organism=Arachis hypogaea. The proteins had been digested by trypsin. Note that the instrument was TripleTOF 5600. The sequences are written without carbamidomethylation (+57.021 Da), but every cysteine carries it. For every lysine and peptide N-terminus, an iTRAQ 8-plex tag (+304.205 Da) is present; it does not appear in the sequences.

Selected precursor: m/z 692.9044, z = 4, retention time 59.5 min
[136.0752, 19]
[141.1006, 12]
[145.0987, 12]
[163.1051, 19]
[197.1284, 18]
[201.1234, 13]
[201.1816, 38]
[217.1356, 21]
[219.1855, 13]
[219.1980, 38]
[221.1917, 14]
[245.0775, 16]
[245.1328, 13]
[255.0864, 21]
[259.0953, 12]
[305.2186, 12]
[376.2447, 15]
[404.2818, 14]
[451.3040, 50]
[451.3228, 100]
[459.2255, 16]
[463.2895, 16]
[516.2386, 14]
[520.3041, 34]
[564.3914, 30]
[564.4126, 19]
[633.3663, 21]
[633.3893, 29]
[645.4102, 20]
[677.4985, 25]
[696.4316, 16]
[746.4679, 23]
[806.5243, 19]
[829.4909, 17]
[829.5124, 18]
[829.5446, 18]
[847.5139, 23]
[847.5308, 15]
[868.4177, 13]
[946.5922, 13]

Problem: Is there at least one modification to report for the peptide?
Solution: Modifications to report: none.

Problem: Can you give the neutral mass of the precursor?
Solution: Neutral mass = 4 × (m/z − 1.00728) = 2767.588 Da.

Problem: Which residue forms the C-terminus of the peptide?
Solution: Residue: lysine (K).

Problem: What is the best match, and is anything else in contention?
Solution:
#1 ASGLLTVSTGPFVDEAIELLK (prob. 99%)

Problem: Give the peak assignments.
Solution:
internal TV	201.1234
internal DE	245.0775
b_1	376.2447
y_5-H2O^2	451.3040
y_1	451.3228
internal PFVD	459.2255
b_2	463.2895
b_3	520.3041
y_2	564.4126
b_4	633.3893
y_3	677.4985
b_5	746.4679
y_4	806.5243
b_6-H2O	829.5124
b_6	847.5139
b_7	946.5922